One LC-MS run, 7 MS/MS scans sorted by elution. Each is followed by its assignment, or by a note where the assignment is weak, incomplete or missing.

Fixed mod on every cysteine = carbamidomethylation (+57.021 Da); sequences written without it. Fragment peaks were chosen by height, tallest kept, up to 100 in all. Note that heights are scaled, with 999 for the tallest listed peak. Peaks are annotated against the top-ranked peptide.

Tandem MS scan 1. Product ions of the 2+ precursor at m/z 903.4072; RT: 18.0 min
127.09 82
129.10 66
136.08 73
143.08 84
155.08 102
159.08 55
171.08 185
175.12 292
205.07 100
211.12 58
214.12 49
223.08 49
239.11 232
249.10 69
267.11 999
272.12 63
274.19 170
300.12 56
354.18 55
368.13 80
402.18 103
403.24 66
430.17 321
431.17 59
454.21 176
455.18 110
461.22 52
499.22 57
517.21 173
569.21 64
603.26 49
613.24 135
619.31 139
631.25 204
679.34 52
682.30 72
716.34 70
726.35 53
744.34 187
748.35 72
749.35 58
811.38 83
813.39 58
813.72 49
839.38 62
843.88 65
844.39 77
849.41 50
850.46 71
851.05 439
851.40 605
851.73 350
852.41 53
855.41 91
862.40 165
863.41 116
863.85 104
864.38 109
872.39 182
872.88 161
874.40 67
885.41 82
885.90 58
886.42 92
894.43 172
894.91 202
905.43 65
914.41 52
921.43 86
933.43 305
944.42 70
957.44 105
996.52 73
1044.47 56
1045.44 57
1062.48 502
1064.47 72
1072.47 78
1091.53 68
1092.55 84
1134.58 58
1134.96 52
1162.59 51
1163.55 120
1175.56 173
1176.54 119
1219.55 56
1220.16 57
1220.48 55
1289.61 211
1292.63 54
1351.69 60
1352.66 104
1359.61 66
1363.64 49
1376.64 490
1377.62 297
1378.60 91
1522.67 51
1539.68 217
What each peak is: b2 (267.11), y9 (1062.48), y12 (1376.64), b3 (430.17), y8 (933.43), y1 (175.12), a2 (239.11), y11 (1289.61), b5 (631.25), b6 (744.34), y10 (1175.56), b4 (517.21), y2 (274.19), y7 (862.40), y5 (619.31), b5-H2O (613.24), a3 (402.18), y7-H2O (844.39), immonium Y (136.08), y6 (748.35), b8 (944.42), a6 (716.34), b2-H2O (249.10), y12-NH3 (1359.61), y9-NH3 (1045.44), y9-H2O (1044.47), y13-NH3 (1522.67), a5 (603.26)
Rank 1: [+27.9949]-THYSNIEANESEEVR
Probability: 90%
Elemental formula: C74H112N22O31; Precursor mass error: +7.5 ppm; Precursor neutral mass: 1804.800 Da

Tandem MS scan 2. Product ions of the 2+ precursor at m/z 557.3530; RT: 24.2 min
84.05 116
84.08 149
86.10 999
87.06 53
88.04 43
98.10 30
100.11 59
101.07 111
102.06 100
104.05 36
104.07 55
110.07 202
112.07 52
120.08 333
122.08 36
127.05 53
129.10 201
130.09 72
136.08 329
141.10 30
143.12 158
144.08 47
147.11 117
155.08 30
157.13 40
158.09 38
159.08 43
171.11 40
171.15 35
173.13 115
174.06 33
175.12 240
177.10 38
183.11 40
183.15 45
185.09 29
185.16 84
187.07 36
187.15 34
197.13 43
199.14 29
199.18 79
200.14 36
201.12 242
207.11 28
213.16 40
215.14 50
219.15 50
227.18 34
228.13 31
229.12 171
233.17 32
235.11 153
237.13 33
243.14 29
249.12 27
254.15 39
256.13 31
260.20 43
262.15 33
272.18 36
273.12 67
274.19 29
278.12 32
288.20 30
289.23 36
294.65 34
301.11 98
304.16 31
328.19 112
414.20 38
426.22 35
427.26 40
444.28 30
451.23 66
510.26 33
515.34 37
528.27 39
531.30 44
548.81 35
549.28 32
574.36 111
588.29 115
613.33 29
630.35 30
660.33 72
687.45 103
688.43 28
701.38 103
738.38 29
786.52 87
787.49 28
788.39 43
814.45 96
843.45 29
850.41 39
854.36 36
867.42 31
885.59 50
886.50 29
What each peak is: immonium L/I (86.10), a2 (201.12), y1-H2O (129.10), b2 (229.12), immonium K-NH3 (84.08), y1 (147.11), immonium E-H2O (84.05), b3 (328.19), y5 (574.36), y6 (687.45), immonium E (102.06), y7 (786.52), y1-NH3 (130.09), y8 (885.59), a1 (88.04), b4 (427.26), y2 (289.23)
Rank 1: DIVVLGVEK[+14.0157]K
Probability: 70%
Precursor neutral mass: 1112.691 Da

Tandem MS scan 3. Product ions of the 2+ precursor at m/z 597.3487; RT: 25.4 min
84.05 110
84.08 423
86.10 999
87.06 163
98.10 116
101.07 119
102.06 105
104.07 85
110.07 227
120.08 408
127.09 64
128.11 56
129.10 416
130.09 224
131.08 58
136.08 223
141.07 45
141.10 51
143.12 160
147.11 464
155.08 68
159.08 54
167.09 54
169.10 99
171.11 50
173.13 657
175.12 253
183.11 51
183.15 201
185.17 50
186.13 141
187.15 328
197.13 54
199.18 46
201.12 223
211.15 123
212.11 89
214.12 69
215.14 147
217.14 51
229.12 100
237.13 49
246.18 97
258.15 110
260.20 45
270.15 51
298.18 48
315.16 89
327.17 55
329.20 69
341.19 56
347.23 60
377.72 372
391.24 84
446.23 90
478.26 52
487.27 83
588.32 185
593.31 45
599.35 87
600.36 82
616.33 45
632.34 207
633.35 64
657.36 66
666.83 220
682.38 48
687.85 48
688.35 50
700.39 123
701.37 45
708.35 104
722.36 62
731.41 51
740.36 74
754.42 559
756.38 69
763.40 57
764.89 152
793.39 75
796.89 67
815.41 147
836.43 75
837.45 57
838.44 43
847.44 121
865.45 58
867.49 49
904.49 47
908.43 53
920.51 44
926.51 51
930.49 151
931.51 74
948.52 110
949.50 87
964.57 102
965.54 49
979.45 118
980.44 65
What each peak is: immonium L/I (86.10), y1 (147.11), immonium K-NH3 (84.08), y1-H2O (129.10), immonium F (120.08), y1-NH3 (130.09), b8-H2O (930.49), b6 (700.39), b7 (847.44), immonium E-H2O (84.05), b2 (258.15), b8 (948.52), immonium E (102.06), y2 (246.18), b5 (599.35), y3 (347.23), b6-H2O (682.38), y5 2+ (298.18)
Rank 1: K[+14.0157]DVLETFTVK
Probability: 85%
Elemental formula: C55H92N12O17; Precursor mass error: +10.5 ppm; Precursor neutral mass: 1192.683 Da

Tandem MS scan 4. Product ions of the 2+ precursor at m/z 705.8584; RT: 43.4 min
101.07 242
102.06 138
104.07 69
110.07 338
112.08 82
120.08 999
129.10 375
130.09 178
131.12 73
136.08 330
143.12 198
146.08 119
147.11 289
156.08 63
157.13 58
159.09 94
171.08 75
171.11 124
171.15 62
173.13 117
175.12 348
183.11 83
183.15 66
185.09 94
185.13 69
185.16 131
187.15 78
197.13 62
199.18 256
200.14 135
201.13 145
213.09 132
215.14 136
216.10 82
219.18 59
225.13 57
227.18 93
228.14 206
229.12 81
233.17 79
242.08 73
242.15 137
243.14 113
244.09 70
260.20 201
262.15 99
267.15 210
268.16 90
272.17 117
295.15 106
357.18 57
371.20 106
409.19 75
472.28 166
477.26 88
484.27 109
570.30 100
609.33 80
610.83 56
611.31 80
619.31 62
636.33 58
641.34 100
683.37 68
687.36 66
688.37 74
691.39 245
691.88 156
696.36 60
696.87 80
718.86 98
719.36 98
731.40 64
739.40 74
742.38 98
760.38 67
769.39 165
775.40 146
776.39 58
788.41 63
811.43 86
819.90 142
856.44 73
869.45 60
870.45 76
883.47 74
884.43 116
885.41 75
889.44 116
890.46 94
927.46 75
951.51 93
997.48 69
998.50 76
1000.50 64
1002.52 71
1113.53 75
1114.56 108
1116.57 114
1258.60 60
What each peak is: immonium F (120.08), y1 (175.12), a2 (267.15), y6 (775.40), immonium E (102.06), y7 (889.44), y9 (1116.57), b2 (295.15), y2 (262.15), b3 (409.19), y8 (1002.52), y5 (619.31), b5 (636.33)
Rank 1: FFNLNK[+27.9949]LEDSR
Probability: 70%
Precursor neutral mass: 1409.702 Da

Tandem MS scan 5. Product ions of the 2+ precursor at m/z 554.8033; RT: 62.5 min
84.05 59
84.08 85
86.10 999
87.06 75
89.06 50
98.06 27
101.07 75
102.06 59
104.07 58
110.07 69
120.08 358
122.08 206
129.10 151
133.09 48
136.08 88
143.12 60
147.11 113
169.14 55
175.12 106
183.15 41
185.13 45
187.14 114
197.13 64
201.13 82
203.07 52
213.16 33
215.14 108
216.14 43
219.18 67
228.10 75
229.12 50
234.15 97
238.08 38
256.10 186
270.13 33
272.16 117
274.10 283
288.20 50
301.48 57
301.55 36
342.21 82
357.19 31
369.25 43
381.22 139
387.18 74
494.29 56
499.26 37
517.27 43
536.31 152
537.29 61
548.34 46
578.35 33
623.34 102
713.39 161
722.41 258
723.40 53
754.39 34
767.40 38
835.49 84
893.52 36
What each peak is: immonium L/I (86.10), immonium F (120.08), b3 (274.10), y6 (722.41), b3-H2O (256.10), y1-H2O (129.10), y3 (381.22), internal-SAI (272.16), y1 (147.11), y5 (623.34), y2 (234.15), immonium K-NH3 (84.08), y7 (835.49), internal-IVE (342.21), b4 (387.18), immonium E-H2O (84.05), immonium E (102.06), y4 (494.29), b2 (203.07), internal-VE (229.12), internal-AI (185.13), y2-H2O (216.14), internal-IV (213.16)
Rank 1: [+27.9949]-SSAIVEIFSK
Probability: 85%
Elemental formula: C50H81N11O17; Precursor mass error: +9.8 ppm; Precursor neutral mass: 1107.592 Da

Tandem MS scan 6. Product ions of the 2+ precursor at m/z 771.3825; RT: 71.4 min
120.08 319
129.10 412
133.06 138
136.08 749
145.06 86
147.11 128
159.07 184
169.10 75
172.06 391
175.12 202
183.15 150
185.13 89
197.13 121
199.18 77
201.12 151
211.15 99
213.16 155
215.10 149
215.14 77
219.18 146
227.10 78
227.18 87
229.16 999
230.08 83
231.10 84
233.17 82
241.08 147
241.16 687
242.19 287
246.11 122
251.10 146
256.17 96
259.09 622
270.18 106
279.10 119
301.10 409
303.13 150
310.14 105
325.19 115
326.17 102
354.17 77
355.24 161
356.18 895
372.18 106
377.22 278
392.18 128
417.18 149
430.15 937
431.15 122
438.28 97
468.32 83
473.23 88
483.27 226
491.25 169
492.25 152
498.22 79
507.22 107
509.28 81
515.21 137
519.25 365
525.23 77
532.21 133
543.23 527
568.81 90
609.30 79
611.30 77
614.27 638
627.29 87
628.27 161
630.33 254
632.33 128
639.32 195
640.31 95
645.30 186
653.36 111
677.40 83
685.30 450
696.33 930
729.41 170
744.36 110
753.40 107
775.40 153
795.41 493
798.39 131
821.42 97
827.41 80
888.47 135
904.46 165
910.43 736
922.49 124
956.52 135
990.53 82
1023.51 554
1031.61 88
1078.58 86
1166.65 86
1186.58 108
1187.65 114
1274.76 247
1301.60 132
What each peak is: y6 (696.33), b3 (356.18), immonium Y (136.08), y8 (910.43), b2 (241.16), y9 (1023.51), y7 (795.41), b4 (519.25), immonium F (120.08), y3 (377.22), y1 (175.12), y5 (639.32), a4 (491.25), a2 (213.16), y4 (492.25), y11 (1301.60), internal-DYL (392.18), b5 (632.33), y10 (1186.58)
Rank 1: [+27.9949]-LVDYLDVGFDTTR
Probability: 85%
Elemental formula: C69H104N16O24; Precursor mass error: +6.2 ppm; Precursor neutral mass: 1540.750 Da

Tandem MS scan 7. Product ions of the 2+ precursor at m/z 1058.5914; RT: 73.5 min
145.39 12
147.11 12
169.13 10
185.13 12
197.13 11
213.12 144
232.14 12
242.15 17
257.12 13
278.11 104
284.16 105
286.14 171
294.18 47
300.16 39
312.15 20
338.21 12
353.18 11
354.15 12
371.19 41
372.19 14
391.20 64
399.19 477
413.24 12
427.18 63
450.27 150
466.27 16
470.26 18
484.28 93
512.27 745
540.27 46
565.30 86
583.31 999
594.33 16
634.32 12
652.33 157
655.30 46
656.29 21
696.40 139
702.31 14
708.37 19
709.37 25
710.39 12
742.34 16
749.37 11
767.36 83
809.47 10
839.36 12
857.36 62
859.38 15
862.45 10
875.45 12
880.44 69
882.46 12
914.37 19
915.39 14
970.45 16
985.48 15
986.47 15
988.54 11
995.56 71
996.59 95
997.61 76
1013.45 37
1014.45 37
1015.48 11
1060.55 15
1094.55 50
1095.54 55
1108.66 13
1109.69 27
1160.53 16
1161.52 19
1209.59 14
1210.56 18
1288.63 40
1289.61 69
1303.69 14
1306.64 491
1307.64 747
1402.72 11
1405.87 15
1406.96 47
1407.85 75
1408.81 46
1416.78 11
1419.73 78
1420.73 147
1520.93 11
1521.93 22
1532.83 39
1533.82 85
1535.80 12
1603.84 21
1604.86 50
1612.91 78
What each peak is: no ion series assigned
Rank 1: none found
Precursor neutral mass: 2115.168 Da

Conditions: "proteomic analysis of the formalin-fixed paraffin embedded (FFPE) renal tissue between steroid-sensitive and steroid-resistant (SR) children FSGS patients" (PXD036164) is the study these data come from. The sample material stems from Homo sapiens. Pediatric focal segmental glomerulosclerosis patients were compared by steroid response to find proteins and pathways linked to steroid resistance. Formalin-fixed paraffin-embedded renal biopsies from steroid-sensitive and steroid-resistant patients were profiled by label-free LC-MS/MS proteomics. Conditions of this sample: material: kidney biopsy, formalin-fixed paraffin-embedded; clinical group: focal segmental glomerulosclerosis (children). Protease for the digest: trypsin. Note that the data were acquired on Q Exactive HF with HCD fragmentation.